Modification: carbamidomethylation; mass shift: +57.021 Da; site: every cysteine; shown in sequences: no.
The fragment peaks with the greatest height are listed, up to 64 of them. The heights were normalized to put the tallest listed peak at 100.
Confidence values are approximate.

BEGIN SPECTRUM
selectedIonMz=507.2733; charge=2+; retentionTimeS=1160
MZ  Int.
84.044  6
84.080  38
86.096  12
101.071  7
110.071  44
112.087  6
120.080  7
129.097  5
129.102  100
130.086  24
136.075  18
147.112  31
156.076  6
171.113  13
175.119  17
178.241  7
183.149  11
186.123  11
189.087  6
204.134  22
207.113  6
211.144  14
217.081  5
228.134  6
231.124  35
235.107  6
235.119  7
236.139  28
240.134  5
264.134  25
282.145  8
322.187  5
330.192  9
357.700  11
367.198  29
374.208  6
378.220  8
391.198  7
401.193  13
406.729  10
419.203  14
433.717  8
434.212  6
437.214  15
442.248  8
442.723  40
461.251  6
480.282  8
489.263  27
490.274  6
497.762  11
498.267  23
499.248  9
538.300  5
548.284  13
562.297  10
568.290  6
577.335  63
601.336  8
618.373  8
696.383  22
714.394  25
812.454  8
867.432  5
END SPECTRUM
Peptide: [Acetyl]-EKHPIYGK
How sure: medium
Precursor neutral mass: 1012.532 Da
Labelled peaks: 147.112 (y1); 204.134 (y2); 367.198 (y3); 480.282 (y4); 577.335 (y5); 714.394 (y6); 357.700 (y6++); 437.214 (b3); 867.432 (b7); 129.102 (y1-H2O); 130.086 (y1-NH3); 186.123 (y2-H2O); 282.145 (b2-H2O); 419.203 (b3-H2O); 498.267 (p-H2O++); 374.208 (int. PIY); 84.044 (immonium E-H2O); 84.080 (immonium K-NH3); 86.096 (immonium L/I); 110.071 (immonium H); 136.075 (immonium Y)

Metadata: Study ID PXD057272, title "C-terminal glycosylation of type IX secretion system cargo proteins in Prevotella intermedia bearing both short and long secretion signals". Species sampled: Prevotella intermedia ATCC 25611 = DSM 20706. Conditions of this sample: strain: ATCC 25611; medium: brain-heart infusion and tryptic soy broth with hemin, vitamin K and cysteine; time: 24 h growth. Protein cleavage by trypsin. For these measurements the instrument was Orbitrap Fusion Lumos.